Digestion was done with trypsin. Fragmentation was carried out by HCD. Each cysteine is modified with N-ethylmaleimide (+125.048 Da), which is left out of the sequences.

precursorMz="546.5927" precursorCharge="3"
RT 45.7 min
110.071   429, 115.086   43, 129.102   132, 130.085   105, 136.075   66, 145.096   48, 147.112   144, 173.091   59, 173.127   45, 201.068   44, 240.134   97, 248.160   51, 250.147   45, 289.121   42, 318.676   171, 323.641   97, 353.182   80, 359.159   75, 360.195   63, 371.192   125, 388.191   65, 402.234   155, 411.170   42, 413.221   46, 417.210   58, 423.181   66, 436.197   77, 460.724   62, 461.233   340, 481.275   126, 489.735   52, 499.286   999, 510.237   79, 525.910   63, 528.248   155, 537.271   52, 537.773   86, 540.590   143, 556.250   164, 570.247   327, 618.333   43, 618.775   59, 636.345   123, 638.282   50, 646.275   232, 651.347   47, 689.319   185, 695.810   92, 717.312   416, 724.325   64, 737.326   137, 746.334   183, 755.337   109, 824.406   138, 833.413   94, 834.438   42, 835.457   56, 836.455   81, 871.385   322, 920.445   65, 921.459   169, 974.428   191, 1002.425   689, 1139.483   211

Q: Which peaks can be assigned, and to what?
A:
y1 +K 147.112
y2 +T 248.160
y4 +PG 402.234
y5 +P 499.286
y5^2+ 250.147
y6 +H 636.345
y6^2+ 318.676
y8 +GM 824.406
y9 +P 921.459
y9^2+ 461.233
b4 646.275
b4^2+ 323.641
b5 +A 717.312
b5^2+ 359.159
b7 +PG 871.385
b7^2+ 436.197
b8 +M 1002.425
b9 +H 1139.483
b9^2+ 570.247
b10^2+ +P 618.775
b12^2+ +PG 695.810
b13^2+ +T 746.334
y1-H2O 129.102
y1-NH3 130.085
y5-H2O 481.275
y6-H2O 618.333
b13-H2O^2+ 737.326
a1 201.068
a5 689.319
a8 974.428
parent-H2O^3+ 540.590
int(PPGT) 353.182
int(PGMH) 423.181
immonium H 110.071

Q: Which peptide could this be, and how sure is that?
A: CRFNAPGMHPPGTK (99%)

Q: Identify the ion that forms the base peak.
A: Ion y5 is the peak at m/z 499.286: the last 5 residues (PPGTK), charge 1+.

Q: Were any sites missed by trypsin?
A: 1, located after R2.

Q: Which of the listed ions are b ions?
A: b4, b5, b7, b8, b9, b10, b12 and b13.

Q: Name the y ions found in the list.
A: y1, y2, y4, y5, y6, y8 and y9.